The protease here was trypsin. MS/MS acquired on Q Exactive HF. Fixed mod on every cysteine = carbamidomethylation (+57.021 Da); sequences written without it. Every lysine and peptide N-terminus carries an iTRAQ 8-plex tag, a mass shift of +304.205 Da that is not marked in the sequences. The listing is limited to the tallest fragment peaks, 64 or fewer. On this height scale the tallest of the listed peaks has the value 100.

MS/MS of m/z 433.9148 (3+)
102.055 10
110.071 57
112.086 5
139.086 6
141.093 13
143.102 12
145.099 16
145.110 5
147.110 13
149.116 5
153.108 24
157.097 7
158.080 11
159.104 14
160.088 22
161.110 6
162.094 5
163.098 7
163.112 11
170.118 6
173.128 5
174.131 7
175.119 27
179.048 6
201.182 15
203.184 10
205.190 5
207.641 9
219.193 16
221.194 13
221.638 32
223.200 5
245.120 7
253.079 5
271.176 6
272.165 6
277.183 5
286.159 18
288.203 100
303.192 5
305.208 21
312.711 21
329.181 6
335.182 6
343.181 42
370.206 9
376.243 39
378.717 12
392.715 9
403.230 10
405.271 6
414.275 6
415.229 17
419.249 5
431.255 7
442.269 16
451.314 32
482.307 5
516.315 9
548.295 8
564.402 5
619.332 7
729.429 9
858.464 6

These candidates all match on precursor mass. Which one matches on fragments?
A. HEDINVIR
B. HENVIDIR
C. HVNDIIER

B; HENVIDIR. Matched b and y ions per candidate: 7 for A, 11 for B and 5 for C.

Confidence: 0.99
Labelled peaks: 102.055 = imm E, 110.071 = imm H, 112.086 = imm R-NH3, 175.119 = y1+, 221.638 = b1++, 271.176 = y2-NH3+, 286.159 = b2++, 288.203 = y2+, 343.181 = b3++, 392.715 = b4++, 403.230 = y3+, 414.275 = a1+, 442.269 = b1+, 516.315 = y4+, 729.429 = y6+, 858.464 = y7+